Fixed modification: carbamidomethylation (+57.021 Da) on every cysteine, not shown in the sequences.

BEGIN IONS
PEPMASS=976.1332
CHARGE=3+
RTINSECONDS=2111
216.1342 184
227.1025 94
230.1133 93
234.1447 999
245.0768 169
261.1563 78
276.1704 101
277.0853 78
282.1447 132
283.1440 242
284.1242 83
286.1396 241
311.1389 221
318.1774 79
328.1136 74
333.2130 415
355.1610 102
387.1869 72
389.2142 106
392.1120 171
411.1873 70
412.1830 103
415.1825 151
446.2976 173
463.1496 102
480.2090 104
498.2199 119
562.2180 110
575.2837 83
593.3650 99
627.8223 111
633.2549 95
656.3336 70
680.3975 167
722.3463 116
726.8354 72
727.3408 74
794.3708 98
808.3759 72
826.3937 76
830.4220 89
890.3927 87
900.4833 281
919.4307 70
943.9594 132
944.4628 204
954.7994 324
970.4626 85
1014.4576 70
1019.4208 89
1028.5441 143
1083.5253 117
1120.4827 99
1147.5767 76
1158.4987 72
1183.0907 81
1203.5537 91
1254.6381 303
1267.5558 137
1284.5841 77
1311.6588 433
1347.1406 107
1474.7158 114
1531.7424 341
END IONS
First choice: AVDEM(+15.99)AKEETFKGYGPEQGYSFLVSK (99%)
PTMs: oxidation on M5
Molecular formula: C131H196N30O44S
Precursor mass error: +1.2 ppm
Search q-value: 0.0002
Protein: LL-diaminopimelate aminotransferase (dapL, A3DK17)
Measured neutral mass: 2925.378 Da
Order taken from the database: A1-V2, E9-T10, P16-E17, G19-Y20, S25-K26
Fragment matches: 216.1342 = y(2)-H2O, 227.1025 = internal PE, 234.1447 = y(2), 245.0768 = internal DE, 276.1704 = internal FK, 277.0853 = internal EM(+15.99), 284.1242 = internal GPE, 286.1396 = b(3), 333.2130 = y(3), 355.1610 = internal PEQ, 387.1869 = a(4), 392.1120 = internal DEM(+15.99), 412.1830 = internal GPEQ, 415.1825 = b(4), 446.2976 = y(4), 463.1496 = internal DEM(+15.99)A, 498.2199 = b(5)-CH4SO, 562.2180 = b(5), 593.3650 = y(5), 627.8223 = y(11)++, 633.2549 = b(6), 656.3336 = y(12)++, 680.3975 = y(6), 726.8354 = b(13)++, 727.3408 = b(13)++ isotope, 808.3759 = b(14)++, 826.3937 = b(8)-CH4SO, 830.4220 = y(15)++, 890.3927 = b(8), 900.4833 = y(8), 919.4307 = y(24)+++, 954.7994 = precursor-CH4SO+++, 970.4626 = precursor-NH3+++, 1028.5441 = y(9), 1083.5253 = y(19)++, 1120.4827 = b(10), 1147.5767 = y(20)++, 1183.0907 = y(21)++, 1203.5537 = b(11)-CH4SO, 1254.6381 = y(11), 1267.5558 = b(11), 1311.6588 = y(12), 1474.7158 = y(13), 1531.7424 = y(14)

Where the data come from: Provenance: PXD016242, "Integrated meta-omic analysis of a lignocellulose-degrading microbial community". Sample conditions: organism: SEM1b microbial consortium (Ruminiclostridium thermocellum, Coprothermobacter proteolyticus, Methanothermobacter thermautotrophicus and others); material: cells from culture; medium: spruce cellulose medium; time: 23 h. Digested with trypsin. Instrument: Q Exactive; fragmentation: HCD.